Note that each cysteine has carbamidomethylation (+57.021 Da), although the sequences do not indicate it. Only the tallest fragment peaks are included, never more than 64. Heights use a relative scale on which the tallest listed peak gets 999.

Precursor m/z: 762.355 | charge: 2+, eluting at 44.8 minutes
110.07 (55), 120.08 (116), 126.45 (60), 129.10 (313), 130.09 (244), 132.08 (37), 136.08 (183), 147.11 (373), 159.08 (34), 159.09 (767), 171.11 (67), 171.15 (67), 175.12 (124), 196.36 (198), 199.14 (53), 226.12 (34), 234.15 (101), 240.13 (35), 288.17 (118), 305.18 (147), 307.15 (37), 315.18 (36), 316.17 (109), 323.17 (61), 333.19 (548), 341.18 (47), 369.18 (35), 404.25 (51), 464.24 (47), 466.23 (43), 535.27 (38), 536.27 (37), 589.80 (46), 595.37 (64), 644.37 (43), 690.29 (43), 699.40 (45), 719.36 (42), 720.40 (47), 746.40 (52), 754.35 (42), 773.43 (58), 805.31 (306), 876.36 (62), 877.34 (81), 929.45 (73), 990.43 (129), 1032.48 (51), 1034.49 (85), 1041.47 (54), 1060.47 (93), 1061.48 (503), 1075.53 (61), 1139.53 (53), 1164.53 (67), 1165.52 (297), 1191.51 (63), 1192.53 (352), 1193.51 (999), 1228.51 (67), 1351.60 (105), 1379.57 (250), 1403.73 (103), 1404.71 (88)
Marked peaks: 147.11 = y(1) | 333.19 = y(2) | 464.24 = y(3) | 535.27 = y(4) | 690.29 = b(6) | 805.31 = b(7) | 876.36 = b(8) | 1060.47 = b(10) | 1191.51 = b(11) | 129.10 = y(1)-H2O | 130.09 = y(1)-NH3 | 315.18 = y(2)-H2O | 316.17 = y(2)-NH3 | 1032.48 = a(10) | 159.09 = W immonium
Hits:
- MTDRDADALAMWK - firm
Mods: none
Molecular formula: C64H102N18O21S2
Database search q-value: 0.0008
Order not fixed by the main ion series: M1-A6

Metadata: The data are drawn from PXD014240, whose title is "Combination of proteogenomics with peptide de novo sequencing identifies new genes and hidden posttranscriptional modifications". In terms of species, the sample is from Sordaria macrospora. Sample details: strain: R19027 (wild type); genotype: wild type; genome: PRJNA391581; material: mycelium; time: 7 days; medium: BMM liquid medium; method: trypsin digestion, pH 8. Protease used: trypsin.